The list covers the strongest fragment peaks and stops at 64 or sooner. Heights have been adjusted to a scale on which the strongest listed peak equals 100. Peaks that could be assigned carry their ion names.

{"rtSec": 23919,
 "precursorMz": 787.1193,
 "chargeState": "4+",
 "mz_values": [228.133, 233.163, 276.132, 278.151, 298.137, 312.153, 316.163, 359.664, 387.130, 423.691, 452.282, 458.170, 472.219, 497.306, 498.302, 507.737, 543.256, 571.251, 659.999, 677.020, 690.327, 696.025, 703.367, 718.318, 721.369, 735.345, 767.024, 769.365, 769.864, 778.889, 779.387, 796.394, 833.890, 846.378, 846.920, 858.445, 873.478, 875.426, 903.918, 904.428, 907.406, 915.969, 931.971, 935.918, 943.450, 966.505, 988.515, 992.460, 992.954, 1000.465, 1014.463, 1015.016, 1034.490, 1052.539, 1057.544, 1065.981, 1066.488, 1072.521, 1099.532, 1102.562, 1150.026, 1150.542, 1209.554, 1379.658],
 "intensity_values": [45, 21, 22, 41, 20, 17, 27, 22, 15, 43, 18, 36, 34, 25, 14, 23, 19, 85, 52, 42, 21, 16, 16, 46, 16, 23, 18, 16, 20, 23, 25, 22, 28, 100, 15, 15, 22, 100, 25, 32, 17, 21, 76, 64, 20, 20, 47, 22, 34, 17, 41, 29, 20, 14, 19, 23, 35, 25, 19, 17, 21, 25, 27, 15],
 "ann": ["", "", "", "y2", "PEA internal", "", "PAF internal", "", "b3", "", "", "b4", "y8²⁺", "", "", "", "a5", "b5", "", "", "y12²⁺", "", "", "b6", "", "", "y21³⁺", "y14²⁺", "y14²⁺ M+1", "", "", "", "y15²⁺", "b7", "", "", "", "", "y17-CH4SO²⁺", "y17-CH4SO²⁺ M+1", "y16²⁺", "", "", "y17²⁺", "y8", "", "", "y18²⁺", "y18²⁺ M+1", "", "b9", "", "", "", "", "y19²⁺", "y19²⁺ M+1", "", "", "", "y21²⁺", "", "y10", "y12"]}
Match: C[+57.0215]PEALFQPAFLGM[+15.9949]ESAGIHETTYNSVMK with an M+1 precursor (prob. 98%)
Elemental formula: C138H210N34O44S3; Calculated monoisotopic mass: 3143.4402 Da; Intensity explained: 48%; Bonds covered: 15 of 27; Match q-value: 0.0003; From protein: Actin (actin, Q7YTV5)

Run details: The sample is from Trichoplax sp. H2. Recorded for this sample: material: whole animals. For digestion, trypsin was used. Instrument: Q Exactive; fragmentation: HCD.